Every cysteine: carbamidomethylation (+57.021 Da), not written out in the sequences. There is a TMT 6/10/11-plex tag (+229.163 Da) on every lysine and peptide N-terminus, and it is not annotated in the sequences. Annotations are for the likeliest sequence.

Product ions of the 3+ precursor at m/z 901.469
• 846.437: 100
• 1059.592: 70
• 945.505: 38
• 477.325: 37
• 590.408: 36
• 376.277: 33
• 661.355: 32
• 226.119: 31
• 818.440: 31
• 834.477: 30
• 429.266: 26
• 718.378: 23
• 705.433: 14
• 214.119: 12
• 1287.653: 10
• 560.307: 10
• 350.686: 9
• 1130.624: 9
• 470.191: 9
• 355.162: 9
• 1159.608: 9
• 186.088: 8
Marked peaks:
y1	376.277
y2	477.325
y3	590.408
y4	705.433
y5	834.477
y7	1059.592
y8	1130.624
b2	429.266
b3	560.307
b4	661.355
b5	718.378
b6	846.437
b7	945.505
b10	1287.653
a6	818.440
int. GQ	186.088
int. VN	214.119
int. PQ	226.119
int. PQE	355.162
int. PQED	470.191
Sequences that fit:
1. AQMTGQVNVEVDAAPQEDLTK (confidence 0.99)
Modifications: only the fixed ones
Elemental formula: C109[13C]8H194N28[15N]2O40S
Bonds covered: 14 of 20
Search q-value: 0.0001
Precursor neutral mass: 2701.385 Da
Order not fixed by the main ion series: A1-Q2, N8-E10, V11-A13, P15-Q16

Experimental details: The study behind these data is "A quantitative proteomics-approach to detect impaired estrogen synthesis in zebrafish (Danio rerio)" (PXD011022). Organism: Danio rerio. Sample details: material: liver; time: 21 days exposure. Digestion enzyme: trypsin. Mass spectrometer: Q Exactive.